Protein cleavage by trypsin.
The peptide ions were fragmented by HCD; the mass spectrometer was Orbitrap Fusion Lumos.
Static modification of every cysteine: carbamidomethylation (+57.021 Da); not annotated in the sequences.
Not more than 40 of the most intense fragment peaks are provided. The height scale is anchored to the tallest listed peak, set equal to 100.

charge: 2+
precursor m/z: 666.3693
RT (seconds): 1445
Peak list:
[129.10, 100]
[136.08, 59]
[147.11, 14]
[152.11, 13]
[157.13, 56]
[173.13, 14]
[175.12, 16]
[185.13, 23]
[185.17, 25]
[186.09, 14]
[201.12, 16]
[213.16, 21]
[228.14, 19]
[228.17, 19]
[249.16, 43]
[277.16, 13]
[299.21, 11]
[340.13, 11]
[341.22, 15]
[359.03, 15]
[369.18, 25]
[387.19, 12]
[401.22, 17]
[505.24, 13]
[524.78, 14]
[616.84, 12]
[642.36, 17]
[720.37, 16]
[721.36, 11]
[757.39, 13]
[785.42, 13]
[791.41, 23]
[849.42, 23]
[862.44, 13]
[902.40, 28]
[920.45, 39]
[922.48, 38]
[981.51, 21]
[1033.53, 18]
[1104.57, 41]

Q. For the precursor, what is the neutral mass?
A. 1330.724 Da = 2 × (m/z − 1.00728).

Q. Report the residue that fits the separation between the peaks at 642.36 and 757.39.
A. Measured gap 115.03 versus residue mass 115.03: a match to aspartate (D).

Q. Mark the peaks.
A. imm(Y) at 136.08 | y1 at 175.12 | b2 at 228.17 | b3 at 299.21 | y3 at 401.22 | y10²⁺ at 616.84 | y5 at 642.36 | y6 at 757.39 | y7 at 920.45 | y8 at 1033.53 | y9 at 1104.57

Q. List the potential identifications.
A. VKAIYDQIPER [99%]

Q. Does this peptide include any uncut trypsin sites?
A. The count is 1, after K2.

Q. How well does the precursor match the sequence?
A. The error is -0.3 ppm, given a calculated m/z of 666.3695.

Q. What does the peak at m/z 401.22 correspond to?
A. Assignment for m/z 401.22: y3, i.e. the last 3 residues (PER), charge 1+.